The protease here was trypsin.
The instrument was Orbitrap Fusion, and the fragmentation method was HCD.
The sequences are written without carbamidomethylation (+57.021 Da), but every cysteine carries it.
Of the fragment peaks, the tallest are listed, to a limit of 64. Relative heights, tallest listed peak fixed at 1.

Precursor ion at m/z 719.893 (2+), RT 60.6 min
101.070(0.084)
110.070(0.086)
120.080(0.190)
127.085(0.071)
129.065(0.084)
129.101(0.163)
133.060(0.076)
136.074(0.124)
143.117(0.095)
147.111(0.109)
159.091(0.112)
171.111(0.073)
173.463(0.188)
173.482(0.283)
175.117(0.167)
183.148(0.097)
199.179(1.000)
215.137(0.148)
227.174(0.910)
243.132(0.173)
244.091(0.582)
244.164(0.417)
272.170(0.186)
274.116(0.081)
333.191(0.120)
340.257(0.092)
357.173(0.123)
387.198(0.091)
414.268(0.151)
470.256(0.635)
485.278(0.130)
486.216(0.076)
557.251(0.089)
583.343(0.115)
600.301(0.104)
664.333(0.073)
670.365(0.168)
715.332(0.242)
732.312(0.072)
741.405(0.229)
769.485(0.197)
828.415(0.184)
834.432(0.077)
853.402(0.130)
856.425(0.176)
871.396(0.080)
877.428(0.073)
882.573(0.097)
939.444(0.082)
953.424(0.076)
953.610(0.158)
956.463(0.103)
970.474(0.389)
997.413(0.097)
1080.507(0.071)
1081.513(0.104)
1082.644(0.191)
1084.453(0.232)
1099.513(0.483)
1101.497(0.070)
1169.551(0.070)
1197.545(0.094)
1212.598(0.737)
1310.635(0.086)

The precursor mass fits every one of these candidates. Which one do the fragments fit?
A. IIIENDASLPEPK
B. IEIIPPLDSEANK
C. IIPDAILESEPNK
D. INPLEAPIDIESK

IIIENDASLPEPK, option A. b and y ions matched: 12 for A, 3 for B, 3 for C and 1 for D.

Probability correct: 0.99
Peak assignments: 129.101 [y1-H2O], 147.111 [y1], 199.179 [a2], 215.137 [int(IE-CO)], 227.174 [b2], 243.132 [int(IE)], 244.091 [int(EN)], 244.164 [y2], 340.257 [b3], 357.173 [int(IEN)], 470.256 [y4], 583.343 [b5], 670.365 [y6], 741.405 [y7], 856.425 [b8], 970.474 [y9], 1081.513 [y10-H2O], 1099.513 [y10], 1212.598 [y11]